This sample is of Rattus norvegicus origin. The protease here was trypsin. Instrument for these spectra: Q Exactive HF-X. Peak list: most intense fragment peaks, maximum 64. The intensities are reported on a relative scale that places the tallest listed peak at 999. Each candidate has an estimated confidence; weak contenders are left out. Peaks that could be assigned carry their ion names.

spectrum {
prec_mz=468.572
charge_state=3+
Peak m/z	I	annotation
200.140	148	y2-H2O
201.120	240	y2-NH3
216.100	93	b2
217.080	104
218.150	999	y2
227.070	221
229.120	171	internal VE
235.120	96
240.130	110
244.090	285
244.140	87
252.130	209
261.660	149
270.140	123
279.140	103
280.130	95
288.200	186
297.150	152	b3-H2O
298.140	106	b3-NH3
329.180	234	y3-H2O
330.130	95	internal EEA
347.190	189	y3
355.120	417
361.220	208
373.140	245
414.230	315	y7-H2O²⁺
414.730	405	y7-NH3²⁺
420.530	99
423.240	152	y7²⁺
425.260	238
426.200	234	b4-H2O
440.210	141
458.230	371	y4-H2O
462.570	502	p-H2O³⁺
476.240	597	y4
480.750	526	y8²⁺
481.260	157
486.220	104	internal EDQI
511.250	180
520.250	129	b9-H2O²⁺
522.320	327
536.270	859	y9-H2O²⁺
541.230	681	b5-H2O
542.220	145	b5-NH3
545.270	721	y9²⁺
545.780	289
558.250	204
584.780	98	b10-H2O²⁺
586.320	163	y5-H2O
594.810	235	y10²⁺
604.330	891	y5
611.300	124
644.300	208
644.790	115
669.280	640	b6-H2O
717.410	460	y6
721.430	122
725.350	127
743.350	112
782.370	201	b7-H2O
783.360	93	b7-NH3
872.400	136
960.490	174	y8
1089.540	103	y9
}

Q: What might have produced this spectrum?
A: QSVEDQIKEEAK
Probability: 99%

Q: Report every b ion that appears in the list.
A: b2.